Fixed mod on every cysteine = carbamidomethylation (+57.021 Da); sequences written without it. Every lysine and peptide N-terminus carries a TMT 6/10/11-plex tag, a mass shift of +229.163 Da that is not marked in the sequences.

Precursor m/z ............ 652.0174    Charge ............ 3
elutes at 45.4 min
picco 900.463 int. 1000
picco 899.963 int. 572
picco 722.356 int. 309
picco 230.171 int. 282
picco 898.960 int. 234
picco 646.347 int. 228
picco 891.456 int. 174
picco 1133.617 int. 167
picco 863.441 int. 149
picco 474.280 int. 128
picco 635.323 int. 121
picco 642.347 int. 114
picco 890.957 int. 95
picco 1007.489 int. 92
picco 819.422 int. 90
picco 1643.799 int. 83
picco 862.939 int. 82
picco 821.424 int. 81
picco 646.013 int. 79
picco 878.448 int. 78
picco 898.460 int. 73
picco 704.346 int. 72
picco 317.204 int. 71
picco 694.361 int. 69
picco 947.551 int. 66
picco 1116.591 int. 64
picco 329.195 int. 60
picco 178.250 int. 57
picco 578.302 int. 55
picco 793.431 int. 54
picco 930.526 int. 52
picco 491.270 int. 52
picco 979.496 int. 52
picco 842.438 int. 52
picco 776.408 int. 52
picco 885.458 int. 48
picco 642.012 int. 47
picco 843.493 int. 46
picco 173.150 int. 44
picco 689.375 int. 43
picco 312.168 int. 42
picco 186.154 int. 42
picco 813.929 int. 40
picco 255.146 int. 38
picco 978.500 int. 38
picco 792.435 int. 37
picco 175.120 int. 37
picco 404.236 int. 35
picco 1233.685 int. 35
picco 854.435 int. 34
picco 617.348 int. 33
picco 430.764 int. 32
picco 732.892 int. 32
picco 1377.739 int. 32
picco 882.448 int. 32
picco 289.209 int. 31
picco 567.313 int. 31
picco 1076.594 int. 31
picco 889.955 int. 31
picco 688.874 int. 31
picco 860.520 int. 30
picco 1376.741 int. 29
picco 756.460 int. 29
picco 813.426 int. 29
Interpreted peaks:
- y1 +R, 175.120
- y3 +GP, 329.195
- y6 +SSK, 860.520
- y6^2, 430.764
- y7 +S, 947.551
- y7^2, 474.280
- y8 +E, 1076.594
- y9 +G, 1133.617
- y9^2, 567.313
- y12 +GSV, 1376.741
- y12^2, 688.874
- y15^2 +SSS, 819.422
- b1 +S, 317.204
- b2 +S, 404.236
- b3 +S, 491.270
- b4 +S, 578.302
- b5 +G, 635.323
- b6 +S, 722.356
- b7 +V, 821.424
- b8 +G, 878.448
- b9 +E, 1007.489
- b13^2, 813.426
- y2-NH3, 255.146
- y3-NH3, 312.168
- y5-NH3, 756.460
- y6-NH3, 843.493
- y7-NH3, 930.526
- y9-NH3, 1116.591
- b6-H2O, 704.346
- a1, 289.209
- a6, 694.361
- a7, 793.431
- a9, 979.496
- prec-H2O^3, 646.013
- prec-NH3^3, 646.347
- intact tag, 230.171
- y12^2 13C, 689.375
- b13^2 13C, 813.929
- y12 13C, 1377.739
Suggested sequence: SSSSGSVGESSSKGPR, secure, 99%
Intensity explained: 48%
Cleavages seen: 12 of 15
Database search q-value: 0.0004
Organism: Homo sapiens
Order taken from the database: S11-K13, G14-P15

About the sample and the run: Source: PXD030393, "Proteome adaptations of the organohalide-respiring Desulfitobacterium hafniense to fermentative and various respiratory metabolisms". Biological source: Desulfitobacterium hafniense DCB-2. Conditions of this sample: strain: DCB-2; material: cells; extract: OFF-Gel peptide fraction; fraction: 12. The protease used was trypsin. Instrument: Orbitrap Fusion Lumos, HCD.